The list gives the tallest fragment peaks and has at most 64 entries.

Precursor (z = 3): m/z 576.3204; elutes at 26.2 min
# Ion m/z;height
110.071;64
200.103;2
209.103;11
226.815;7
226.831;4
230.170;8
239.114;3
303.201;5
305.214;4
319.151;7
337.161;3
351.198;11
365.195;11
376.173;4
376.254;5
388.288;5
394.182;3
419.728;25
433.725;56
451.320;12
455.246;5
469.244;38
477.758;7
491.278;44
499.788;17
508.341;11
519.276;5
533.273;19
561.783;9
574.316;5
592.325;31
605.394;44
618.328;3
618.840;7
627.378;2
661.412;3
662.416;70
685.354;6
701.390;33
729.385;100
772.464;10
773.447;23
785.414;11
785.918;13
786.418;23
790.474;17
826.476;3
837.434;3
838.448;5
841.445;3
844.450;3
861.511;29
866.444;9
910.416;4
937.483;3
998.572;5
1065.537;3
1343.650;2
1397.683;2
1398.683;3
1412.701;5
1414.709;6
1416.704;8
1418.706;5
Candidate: [+304.2071]-ADTHHAQGPGK[+304.2071] [confident, 99%]
PTMs: a TMTpro tag on the N-terminus and a TMTpro tag on K11; Theoretical neutral mass: 1725.9408 Da; Precursor mass error: -0.8 ppm; Matched intensity: 78%; Bonds covered: 10 of 10; Neutral mass: 1725.939 Da
Marked peaks:
  729.385 b4
  662.416 y4
  110.071 immonium H
  433.725 b5^2+
  491.278 b2
  605.394 y3
  469.244 b6^2+
  701.390 a4
  592.325 b3
  861.511 y6
  773.447 y5-17
  533.273 b7^2+
  790.474 y5
  499.788 y7^2+
  451.320 y1
  209.103 int HA
  365.195 b4^2+
  508.341 y2
  561.783 b8^2+
  866.444 b5
  618.840 y9^2+
  574.316 b3-18
  998.572 y7
  376.254 b1
  303.201 y3^2+
  838.448 a5
  305.214 cleaved tag
  376.173 int THH
  337.161 int HAQ
  394.182 int HAQG
  1065.537 b7
  239.114 int TH
  937.483 b6
  200.103 int AQ

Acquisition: Proteolytic enzyme: trypsin. Run on Orbitrap Fusion Lumos.